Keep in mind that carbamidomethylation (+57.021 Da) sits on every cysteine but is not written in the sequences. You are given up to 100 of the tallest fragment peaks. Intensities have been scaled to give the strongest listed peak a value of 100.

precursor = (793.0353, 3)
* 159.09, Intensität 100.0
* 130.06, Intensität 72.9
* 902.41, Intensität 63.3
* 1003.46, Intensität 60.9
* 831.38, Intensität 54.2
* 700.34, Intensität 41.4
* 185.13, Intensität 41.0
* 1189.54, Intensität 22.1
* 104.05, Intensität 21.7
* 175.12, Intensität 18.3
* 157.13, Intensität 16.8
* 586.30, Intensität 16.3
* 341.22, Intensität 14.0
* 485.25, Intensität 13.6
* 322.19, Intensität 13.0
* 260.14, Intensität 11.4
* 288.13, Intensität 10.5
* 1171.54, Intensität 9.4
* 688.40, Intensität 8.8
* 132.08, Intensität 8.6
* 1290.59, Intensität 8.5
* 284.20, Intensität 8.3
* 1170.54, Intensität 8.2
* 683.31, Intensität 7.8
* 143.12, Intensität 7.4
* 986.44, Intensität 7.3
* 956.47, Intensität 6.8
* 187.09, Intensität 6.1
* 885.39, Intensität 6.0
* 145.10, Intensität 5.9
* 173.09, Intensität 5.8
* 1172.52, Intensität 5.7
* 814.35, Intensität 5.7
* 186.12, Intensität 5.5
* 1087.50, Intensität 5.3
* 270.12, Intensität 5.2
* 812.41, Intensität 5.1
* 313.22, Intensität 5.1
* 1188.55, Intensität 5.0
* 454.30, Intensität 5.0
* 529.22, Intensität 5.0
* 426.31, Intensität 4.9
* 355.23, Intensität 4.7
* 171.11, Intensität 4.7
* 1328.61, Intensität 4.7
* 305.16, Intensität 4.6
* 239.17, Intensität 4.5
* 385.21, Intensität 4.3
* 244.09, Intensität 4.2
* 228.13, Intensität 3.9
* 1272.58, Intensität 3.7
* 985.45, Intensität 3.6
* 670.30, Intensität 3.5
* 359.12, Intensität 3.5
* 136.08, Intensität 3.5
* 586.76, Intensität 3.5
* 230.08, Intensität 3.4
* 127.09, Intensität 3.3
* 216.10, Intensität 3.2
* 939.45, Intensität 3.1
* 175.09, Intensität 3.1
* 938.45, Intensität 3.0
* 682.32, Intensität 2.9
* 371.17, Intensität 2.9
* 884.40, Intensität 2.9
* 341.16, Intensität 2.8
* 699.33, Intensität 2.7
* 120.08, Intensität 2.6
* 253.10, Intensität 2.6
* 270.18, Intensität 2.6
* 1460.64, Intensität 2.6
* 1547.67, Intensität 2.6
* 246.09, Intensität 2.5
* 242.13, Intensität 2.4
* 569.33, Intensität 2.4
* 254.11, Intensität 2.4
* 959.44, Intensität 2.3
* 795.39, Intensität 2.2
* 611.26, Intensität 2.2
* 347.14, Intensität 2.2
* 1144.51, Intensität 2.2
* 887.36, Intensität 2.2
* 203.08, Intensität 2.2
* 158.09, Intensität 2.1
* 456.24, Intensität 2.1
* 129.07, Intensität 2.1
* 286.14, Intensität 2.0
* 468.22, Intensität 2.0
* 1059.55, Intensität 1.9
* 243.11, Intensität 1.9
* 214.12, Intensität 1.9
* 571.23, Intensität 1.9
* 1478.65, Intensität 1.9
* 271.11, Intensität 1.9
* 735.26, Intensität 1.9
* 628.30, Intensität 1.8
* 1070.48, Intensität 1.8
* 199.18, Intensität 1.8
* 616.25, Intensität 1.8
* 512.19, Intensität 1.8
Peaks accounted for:
- 175.12: y1
- 322.19: y2
- 485.25: y3
- 586.30: y4
- 700.34: y5
- 831.38: y6
- 902.41: y7
- 1003.46: y8
- 1189.54: y9
- 1290.59: y10
- 1478.65: y12
- 185.13: b2
- 284.20: b3
- 341.22: b4
- 454.30: b5
- 569.33: b6
- 812.41: b8
- 956.47: b10
- 1087.50: b11
- 1188.55: b12
- 158.09: y1-17
- 305.16: y2-17
- 468.22: y3-17
- 682.32: y5-18
- 683.31: y5-17
- 814.35: y6-17
- 884.40: y7-18
- 885.39: y7-17
- 985.45: y8-18
- 986.44: y8-17
- 1172.52: y9-17
- 586.76: y9-17^2+
- 1272.58: y10-18
- 1460.64: y12-18
- 1547.67: y13-18
- 795.39: b8-17
- 938.45: b10-18
- 1070.48: b11-17
- 1170.54: b12-18
- 157.13: a2
- 313.22: a4
- 426.31: a5
- 143.12: internal AV-28
- 145.10: internal TA-28
- 171.11: internal AV
- 173.09: internal TA
- 175.09: internal AM-28
- 203.08: internal AM
- 216.10: internal NT
- 228.13: internal AVG
- 230.08: internal DN
- 244.09: internal NE
- 246.09: internal MN
- 260.14: internal TW-28
- 270.12: internal TW-18
- 270.18: internal VGI
- 286.14: internal GID
- 288.13: internal TW
- 347.14: internal MNT
- 359.12: internal DNE
- 385.21: internal VGID
- 104.05: Imm-M
- 120.08: Imm-F
- 136.08: Imm-Y
- 159.09: Imm-W
- 939.45: b10-18 M+1
- 1171.54: b12-18 M+1
Potential peptides:
1. IAVGIDNESGMTWTAMNTYFR [almost certain]
Formula: C104H157N27O33S2 | Precursor error: -1.6 ppm | Share of listed intensity explained: 81% | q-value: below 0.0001

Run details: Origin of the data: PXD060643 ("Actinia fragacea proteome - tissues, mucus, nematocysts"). The sample was prepared from Actinia fragacea. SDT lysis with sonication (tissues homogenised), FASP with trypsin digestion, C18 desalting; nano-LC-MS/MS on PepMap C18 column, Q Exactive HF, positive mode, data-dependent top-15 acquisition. Conditions of this sample: material: nematocysts; extract: SDT buffer protein extract, trypsin digest. The protease here was trypsin. Recorded on Q Exactive HF.